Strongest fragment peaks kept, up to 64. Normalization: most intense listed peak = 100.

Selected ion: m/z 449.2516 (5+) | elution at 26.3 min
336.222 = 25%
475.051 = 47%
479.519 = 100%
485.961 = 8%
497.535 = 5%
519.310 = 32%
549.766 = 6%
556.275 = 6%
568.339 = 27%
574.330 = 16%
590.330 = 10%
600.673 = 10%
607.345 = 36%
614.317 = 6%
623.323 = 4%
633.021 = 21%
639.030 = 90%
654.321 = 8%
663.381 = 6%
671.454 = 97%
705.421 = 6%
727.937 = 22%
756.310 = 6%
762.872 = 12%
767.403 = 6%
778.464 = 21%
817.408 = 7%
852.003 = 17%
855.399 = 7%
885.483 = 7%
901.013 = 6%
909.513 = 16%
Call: GQAAPDFTLKDQNGKPVSLKK, good
Modifications: none
Calculated mass: 2241.2117 Da
Precursor mass error: +4.4 ppm
Intensity explained: 56%
Cleavages seen: 7 of 20
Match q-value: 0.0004
Neutral mass: 2241.222 Da
Order taken from the database: G1-A4, L9-K10, D11-K15, P16-K21
Identified fragments:
336.222 = 25% y6^2
475.051 = 47% n/a
479.519 = 100% n/a
485.961 = 8% n/a
497.535 = 5% n/a
519.310 = 32% y14^3
549.766 = 6% n/a
556.275 = 6% n/a
568.339 = 27% y15^3
574.330 = 16% n/a
590.330 = 10% n/a
600.673 = 10% n/a
607.345 = 36% y11^2
614.317 = 6% n/a
623.323 = 4% n/a
633.021 = 21% n/a
639.030 = 90% y17^3
654.321 = 8% n/a
663.381 = 6% n/a
671.454 = 97% y6
705.421 = 6% n/a
727.937 = 22% y13^2
756.310 = 6% n/a
762.872 = 12% n/a
767.403 = 6% n/a
778.464 = 21% y14^2
817.408 = 7% n/a
852.003 = 17% y15^2
855.399 = 7% n/a
885.483 = 7% n/a
901.013 = 6% y16-NH3^2
909.513 = 16% y16^2

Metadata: Species: Arabidopsis thaliana. Recorded for this sample: strain: Col-0; time: 2.5 weeks growth; medium: soil, 16 hour photoperiod. The peptides come from proteins digested with trypsin. Mass spectrometer: Q Exactive.